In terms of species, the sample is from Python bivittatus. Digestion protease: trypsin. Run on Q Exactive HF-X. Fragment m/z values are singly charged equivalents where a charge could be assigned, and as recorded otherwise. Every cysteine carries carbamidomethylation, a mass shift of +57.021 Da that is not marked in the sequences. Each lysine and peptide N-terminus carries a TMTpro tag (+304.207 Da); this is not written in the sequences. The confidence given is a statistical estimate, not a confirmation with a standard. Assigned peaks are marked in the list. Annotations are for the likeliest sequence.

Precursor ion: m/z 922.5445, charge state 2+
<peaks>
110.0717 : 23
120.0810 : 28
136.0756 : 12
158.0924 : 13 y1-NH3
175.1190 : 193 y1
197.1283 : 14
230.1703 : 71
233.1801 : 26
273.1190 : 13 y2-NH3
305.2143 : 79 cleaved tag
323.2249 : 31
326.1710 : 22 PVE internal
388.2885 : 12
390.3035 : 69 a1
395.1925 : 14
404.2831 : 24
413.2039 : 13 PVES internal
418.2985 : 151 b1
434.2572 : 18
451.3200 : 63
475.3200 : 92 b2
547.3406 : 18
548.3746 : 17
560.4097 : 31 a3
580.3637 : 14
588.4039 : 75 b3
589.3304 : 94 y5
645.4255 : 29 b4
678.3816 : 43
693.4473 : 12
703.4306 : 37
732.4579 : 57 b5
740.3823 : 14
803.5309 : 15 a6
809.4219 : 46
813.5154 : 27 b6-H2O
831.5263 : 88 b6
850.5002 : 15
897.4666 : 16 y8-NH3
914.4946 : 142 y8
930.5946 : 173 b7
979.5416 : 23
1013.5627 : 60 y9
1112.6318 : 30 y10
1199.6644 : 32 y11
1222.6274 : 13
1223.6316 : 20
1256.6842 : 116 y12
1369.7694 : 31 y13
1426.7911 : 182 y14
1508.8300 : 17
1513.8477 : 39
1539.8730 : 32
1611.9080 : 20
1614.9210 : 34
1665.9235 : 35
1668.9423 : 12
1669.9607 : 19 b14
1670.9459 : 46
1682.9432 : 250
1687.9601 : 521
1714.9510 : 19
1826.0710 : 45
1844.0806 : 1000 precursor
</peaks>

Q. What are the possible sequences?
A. LGLGSVVPVESLVDR 0.99

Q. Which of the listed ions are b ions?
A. b1, b2, b3, b4, b5, b6, b7 and b14.